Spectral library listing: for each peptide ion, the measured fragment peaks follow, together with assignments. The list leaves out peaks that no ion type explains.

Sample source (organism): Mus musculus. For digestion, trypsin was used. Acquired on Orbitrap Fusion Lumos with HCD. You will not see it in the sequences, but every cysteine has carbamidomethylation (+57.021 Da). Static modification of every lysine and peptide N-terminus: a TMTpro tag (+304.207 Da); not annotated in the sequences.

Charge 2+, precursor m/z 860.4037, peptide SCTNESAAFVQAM
101.0708 8 imm Q
120.0809 62 imm F
150.0583 30 y1
299.1715 8 internal VQA
305.2147 44 intact tag
331.1437 33 y3-H2O
392.2478 18 b1
552.2789 31 b2
635.3140 8 b3-H2O
653.3266 43 b3
767.3683 42 b4
868.4157 11 a5
896.4117 41 b5
965.4329 28 b6-H2O
983.4419 35 b6
1036.4706 19 b7-H2O
1054.4801 57 b7
1125.5173 100 b8
1244.5916 10 a9
1272.5872 27 b9
Estimated confidence: 99%